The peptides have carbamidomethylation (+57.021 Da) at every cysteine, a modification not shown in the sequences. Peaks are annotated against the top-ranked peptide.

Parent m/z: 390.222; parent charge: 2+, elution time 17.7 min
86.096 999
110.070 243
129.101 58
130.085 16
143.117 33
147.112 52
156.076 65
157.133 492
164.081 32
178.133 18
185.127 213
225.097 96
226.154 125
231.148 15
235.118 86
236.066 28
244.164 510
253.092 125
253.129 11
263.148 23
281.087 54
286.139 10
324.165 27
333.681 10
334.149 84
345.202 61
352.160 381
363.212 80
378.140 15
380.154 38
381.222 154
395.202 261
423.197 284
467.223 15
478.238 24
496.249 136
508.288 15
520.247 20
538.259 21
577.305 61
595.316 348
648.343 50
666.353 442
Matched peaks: 86.096: imm. L/I, 244.164: y_2, 157.133: a_2, 666.353: y_6, 352.160: internal VDH, 595.316: y_5, 423.197: internal AVDH, 110.070: imm. H, 185.127: b_2, 381.222: y_3, 496.249: y_4, 253.092: internal DH, 226.154: y_2-H2O, 225.097: internal DH-CO, 235.118: internal HP, 363.212: y_3-H2O, 577.305: y_5-H2O, 129.101: y_1-H2O, 147.112: y_1, 648.343: y_6-H2O, 478.238: y_4-H2O, 130.085: y_1-NH3, 286.139: internal AVD, 333.681: y_6^2
Likeliest peptide: LAVDHPK
Confidence in the match: confident
Mods: none
Formula: C35H58N10O10
Theoretical neutral mass: 778.4337 Da
Matched intensity: 86%
Backbone bonds with an ion: 6 of 6
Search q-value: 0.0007
Protein: DUF1826 domain-containing protein (Fjoh_3182, A5FF20)
Position in protein: 202-208
Taxon: Flavobacterium johnsoniae
Residues the ladder does not order: none

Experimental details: The specimen is from Flavobacterium johnsoniae UW101. Experimental condition: strain: UW101; material: soluble fraction; extract: SDS-PAGE gel bands, trypsin digest. Digestion of the proteins employed trypsin. Spectrometer: Orbitrap Fusion Lumos.